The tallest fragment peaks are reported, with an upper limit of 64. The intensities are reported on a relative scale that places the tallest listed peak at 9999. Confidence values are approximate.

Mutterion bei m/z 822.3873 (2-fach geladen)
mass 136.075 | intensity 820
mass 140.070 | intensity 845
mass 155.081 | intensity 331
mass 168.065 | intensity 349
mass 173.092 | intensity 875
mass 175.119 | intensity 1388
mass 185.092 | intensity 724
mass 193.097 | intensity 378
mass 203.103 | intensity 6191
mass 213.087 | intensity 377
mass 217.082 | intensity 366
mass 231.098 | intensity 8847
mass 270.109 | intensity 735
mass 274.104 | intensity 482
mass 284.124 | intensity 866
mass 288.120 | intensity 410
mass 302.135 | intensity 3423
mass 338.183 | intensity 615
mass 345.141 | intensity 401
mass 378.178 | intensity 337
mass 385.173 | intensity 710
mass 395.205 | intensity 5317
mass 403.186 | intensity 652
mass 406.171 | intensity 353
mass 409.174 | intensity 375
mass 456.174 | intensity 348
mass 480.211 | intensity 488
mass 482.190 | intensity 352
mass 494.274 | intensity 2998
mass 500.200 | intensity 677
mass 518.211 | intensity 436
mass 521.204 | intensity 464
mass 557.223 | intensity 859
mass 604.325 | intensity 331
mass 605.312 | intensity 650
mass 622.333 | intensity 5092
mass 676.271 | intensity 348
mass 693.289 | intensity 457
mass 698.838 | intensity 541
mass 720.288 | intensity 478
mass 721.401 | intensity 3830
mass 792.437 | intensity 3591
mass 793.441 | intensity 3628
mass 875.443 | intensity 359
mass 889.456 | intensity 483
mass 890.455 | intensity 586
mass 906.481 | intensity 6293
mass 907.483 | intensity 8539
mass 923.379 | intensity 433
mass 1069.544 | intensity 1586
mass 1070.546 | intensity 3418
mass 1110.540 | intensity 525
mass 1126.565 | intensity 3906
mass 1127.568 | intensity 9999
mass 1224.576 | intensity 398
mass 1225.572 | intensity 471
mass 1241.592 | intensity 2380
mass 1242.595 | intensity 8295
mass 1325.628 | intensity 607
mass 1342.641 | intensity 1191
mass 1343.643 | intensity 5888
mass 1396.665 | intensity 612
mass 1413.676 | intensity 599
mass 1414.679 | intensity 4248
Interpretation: TEATDGYNAVQVGYR 0.99
Residues whose order the peaks leave open: T1-E2
Ion assignments: imm(Y) 136.075; AT-H2O internal 155.081; AT internal 173.092; y1+ 175.119; a2+ 203.103; b2-H2O+ 213.087; TD internal 217.082; b2+ 231.098; ATD-H2O internal 270.109; TDG internal 274.104; b3-H2O+ 284.124; ATD internal 288.120; b3+ 302.135; y2+ 338.183; ATDG internal 345.141; y3-NH3+ 378.178; b4-H2O+ 385.173; y3+ 395.205; b4+ 403.186; GYNA internal 406.171; y4+ 494.274; b5-H2O+ 500.200; b5+ 518.211; b6-H2O+ 557.223; y5+ 622.333; b7-H2O+ 720.288; y6+ 721.401; y7+ 792.437; y7+ isotope 793.441; y8-NH3+ 889.456; y8+ 906.481; b9+ 923.379; y9+ 1069.544; y10+ 1126.565; y11-NH3+ 1224.576; y11-NH3+ isotope 1225.572; y11+ 1241.592; y12+ 1342.641; y13+ 1413.676

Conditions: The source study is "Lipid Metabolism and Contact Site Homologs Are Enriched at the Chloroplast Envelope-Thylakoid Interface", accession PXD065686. This sample is of Lathyrus oleraceus origin. Sample conditions: material: chloroplast membrane fraction; extract: sucrose gradient membrane fraction, in-gel tryptic digest. The protease used was trypsin. Instrument for these spectra: Orbitrap Eclipse.